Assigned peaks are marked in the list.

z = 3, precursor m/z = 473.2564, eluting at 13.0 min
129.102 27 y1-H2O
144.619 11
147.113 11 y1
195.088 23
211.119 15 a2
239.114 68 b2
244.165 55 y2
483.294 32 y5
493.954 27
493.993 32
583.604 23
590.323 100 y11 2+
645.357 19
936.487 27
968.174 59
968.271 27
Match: THPNNDKKPAAPK
Confidence: 90%
Modifications: none
Molecular formula: C61H100N20O19
Monoisotopic mass: 1416.7474 Da
Explained intensity: 55%
Backbone bonds with an ion: 4 of 12
Source protein: Uncharacterized protein (SS50377_11797, V6LUZ0)
Residues: 8-20
Species: Spironucleus salmonicida
Observed mass: 1416.747 Da

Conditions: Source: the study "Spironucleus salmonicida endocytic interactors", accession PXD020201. The sample was prepared from Spironucleus salmonicida. Sample conditions: extract: native anti-HA co-immunoprecipitation eluate. The peptides come from proteins digested with trypsin. What were the spectra measured on? Orbitrap Fusion Lumos.